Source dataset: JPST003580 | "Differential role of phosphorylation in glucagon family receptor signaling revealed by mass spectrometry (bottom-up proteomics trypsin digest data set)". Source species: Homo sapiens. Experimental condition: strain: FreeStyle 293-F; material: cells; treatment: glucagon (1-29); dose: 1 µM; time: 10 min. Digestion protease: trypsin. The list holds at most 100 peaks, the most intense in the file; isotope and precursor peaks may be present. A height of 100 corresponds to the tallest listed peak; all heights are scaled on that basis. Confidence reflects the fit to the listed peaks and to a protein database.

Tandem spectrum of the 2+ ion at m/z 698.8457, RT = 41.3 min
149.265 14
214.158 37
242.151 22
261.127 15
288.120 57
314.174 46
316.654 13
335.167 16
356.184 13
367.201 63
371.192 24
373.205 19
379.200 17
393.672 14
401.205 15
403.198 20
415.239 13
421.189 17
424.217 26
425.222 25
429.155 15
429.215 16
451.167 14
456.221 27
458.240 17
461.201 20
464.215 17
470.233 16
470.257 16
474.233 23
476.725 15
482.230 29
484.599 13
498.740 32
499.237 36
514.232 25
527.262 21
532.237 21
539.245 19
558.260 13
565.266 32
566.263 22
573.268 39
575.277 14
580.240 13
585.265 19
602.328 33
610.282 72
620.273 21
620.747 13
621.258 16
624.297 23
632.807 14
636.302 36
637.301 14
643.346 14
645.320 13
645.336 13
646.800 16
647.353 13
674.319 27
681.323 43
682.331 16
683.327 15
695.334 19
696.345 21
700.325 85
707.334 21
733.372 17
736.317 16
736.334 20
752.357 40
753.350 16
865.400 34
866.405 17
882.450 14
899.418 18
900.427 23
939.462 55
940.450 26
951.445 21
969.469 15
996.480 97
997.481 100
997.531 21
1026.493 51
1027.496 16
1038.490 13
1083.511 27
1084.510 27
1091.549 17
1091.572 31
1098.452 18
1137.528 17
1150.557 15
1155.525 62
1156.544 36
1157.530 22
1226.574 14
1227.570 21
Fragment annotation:
373.205	y3 +PEK
882.450	y7
939.462	y8 +G
470.233	y8²⁺
1026.493	y9 +S
1155.525	y10 +E
242.151	b2 +[Carbamidomethyl]-AL
371.192	b3 +E
356.184	y3-NH3
865.400	y7-NH3
1137.528	y10-H2O
214.158	a2
866.405	y7-NH3 iso1
1027.496	y9 iso1
Peptide candidates:
1. [Carbamidomethyl]-ALESGHFPQPEK [unlikely, 25%]
2. anything else [likely, 75%]